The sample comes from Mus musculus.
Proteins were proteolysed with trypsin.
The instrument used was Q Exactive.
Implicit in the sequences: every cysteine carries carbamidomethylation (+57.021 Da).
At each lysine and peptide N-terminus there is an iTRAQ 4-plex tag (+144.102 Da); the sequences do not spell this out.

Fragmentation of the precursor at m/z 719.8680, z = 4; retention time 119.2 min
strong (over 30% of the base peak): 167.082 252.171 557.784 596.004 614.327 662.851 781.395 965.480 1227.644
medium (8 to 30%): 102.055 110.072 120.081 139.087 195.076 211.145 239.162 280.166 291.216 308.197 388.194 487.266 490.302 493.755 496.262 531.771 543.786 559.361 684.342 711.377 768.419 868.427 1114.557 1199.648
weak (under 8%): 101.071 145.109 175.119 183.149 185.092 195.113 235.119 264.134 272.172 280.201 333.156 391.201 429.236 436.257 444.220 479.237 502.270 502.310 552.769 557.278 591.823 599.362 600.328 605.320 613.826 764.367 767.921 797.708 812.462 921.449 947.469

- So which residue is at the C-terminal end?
  Arginine, i.e. R.

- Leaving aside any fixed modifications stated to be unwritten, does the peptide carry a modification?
  Yes. To be listed: phosphorylation on S14.

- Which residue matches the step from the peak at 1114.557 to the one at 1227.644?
  gap=113.087; residue=leucine or isoleucine (L/I); residue mass=113.084

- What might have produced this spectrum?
  QDLRAEEQLPPLLS(+79.97)PPSPSTPHSR (99%)

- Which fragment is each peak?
  b9(2+) (614.33), b8(2+) (557.78), y9 (965.48), internal-PS-18 (167.08), y7 (781.40), b10(2+) (662.85), b9 (1227.64), internal-LPP (308.20), y8 (868.43), y4 (496.26), y10(2+) (531.77), immonium H (110.07), a9 (1199.65), b7(2+) (493.76), b8 (1114.56), y6 (684.34), immonium E (102.06), internal-LP (211.15), b2 (388.19), b11(2+) (711.38), b9-18(2+) (605.32), internal-PH (235.12), internal-LP-28 (183.15), y9-18 (947.47), y1 (175.12), b12(2+) (767.92), tag ion (145.11), internal-PS (185.09), immonium Q (101.07), y4-17 (479.24), internal-PP (195.11), y7(2+) (391.20), b6(2+) (429.24), y7-17 (764.37), internal-QLPP (436.26)

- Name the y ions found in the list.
  y1, y4, y6, y7, y8, y9 and y10.

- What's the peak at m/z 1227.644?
  That's b9 at m/z 1227.644, in other words the first 9 residues (QDLRAEEQL), charge 1+.

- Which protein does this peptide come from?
  Myosin phosphatase Rho-interacting protein (Mprip, P97434), residues 276 to 299; the same sequence is also encoded elsewhere (other genes: 1).

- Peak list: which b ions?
  b2, b6, b7, b8, b9, b10, b11 and b12.